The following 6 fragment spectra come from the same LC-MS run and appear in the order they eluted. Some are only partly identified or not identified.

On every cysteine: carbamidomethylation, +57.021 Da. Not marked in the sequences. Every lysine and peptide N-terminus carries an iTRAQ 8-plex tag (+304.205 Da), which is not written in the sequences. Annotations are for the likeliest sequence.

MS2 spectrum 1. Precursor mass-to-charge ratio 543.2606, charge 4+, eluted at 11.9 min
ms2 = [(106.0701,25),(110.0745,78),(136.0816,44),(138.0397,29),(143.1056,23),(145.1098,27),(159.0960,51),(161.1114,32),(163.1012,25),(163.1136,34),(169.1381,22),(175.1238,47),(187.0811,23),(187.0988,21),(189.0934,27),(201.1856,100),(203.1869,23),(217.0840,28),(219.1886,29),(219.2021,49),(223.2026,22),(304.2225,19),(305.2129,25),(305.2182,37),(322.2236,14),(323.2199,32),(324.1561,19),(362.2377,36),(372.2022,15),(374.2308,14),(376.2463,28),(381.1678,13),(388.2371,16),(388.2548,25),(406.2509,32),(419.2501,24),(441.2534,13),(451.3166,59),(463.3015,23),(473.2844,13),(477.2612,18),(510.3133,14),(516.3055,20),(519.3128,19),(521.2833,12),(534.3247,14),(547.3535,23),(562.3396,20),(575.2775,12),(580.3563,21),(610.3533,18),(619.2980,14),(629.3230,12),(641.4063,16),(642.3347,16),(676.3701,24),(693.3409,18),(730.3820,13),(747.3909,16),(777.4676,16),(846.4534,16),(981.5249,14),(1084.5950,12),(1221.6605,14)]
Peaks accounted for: -
Peptide: none found

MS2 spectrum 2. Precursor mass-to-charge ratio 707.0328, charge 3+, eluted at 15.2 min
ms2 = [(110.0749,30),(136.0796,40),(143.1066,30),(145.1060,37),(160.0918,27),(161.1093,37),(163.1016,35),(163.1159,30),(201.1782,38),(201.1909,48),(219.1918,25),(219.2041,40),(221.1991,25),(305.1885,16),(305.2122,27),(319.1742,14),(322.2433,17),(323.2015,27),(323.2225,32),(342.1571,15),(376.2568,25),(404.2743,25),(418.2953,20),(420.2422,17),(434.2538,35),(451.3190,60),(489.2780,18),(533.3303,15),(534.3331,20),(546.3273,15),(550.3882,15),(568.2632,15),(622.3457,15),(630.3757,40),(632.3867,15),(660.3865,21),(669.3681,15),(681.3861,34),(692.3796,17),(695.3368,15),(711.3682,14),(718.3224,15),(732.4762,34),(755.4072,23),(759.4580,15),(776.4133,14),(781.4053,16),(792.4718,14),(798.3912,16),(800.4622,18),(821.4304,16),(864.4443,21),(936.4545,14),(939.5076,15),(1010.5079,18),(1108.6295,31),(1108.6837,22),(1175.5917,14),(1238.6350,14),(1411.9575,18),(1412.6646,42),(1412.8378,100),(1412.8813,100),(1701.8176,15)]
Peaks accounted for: -
Peptide: no confident match

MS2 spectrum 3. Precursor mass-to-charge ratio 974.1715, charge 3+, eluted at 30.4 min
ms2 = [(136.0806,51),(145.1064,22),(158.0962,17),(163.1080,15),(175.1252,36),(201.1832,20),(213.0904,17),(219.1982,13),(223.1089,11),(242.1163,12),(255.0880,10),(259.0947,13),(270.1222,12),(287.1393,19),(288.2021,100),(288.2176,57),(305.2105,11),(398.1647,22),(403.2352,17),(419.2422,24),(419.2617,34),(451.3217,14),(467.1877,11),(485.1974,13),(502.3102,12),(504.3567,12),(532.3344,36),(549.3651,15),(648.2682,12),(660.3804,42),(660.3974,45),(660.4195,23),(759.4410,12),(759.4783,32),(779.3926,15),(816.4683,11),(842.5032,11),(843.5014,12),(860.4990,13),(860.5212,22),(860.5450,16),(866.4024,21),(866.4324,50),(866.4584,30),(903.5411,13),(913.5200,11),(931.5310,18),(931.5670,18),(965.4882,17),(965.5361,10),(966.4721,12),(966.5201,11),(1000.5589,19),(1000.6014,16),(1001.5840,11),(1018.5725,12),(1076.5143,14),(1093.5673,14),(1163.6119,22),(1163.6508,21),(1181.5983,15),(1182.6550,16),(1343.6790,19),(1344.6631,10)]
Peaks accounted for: -
Peptide: no reliable match

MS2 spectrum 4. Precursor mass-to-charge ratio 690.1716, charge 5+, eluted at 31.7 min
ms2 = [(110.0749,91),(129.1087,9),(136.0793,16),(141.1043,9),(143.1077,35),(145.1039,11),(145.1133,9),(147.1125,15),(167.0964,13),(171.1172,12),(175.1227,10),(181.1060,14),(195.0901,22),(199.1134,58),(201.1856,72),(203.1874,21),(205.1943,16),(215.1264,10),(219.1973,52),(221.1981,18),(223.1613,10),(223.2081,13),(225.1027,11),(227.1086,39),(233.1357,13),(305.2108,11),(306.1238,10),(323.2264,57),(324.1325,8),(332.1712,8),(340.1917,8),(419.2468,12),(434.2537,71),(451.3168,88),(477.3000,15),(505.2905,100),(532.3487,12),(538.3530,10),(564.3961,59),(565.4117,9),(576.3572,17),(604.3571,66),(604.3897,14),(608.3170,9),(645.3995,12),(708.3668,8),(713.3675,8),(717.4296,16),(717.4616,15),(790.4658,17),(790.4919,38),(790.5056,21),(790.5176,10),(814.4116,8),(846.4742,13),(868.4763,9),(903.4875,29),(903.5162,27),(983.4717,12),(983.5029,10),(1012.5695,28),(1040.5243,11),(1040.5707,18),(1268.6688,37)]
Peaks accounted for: -
Peptide: not identified

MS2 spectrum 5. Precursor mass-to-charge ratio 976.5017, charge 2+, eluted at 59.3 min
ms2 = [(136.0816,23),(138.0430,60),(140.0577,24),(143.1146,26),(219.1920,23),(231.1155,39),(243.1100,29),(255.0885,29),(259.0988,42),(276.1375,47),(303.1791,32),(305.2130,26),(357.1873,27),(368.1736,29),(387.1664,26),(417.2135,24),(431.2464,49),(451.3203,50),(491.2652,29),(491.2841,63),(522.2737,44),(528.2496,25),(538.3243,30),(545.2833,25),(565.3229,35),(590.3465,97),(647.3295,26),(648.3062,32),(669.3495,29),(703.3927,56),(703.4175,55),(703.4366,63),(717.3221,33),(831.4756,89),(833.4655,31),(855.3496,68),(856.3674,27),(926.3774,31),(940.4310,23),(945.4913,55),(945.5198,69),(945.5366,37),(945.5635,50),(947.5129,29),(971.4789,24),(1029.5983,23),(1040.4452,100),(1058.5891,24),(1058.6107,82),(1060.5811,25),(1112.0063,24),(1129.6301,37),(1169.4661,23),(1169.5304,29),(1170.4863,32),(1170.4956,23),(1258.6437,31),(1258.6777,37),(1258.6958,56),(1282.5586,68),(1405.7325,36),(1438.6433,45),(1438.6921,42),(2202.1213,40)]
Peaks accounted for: -
Peptide: none found

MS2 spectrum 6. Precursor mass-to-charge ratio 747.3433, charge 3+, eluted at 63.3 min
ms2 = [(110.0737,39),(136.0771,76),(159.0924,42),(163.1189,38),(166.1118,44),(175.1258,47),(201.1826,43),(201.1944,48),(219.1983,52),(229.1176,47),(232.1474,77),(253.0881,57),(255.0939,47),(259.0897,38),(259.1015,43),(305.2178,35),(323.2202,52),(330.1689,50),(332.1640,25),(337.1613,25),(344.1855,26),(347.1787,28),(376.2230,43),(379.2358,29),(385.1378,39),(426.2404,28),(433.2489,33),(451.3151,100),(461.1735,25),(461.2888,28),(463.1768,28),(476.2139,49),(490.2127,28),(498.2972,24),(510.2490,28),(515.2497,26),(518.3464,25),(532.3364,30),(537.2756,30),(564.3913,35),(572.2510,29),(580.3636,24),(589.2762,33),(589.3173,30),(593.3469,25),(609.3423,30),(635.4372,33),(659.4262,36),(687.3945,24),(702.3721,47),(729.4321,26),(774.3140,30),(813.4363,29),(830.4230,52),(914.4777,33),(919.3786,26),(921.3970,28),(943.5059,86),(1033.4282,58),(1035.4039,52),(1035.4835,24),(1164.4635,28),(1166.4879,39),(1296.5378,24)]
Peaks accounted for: -
Peptide: unidentified

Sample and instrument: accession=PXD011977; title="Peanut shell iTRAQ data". Species of origin: Arachis hypogaea. The sample: run type: fraction series; material: shell; extract: high-pH reversed-phase peptide fraction; itraq channels: mixed treatment conditions. Proteolysis: trypsin. Run on TripleTOF 5600.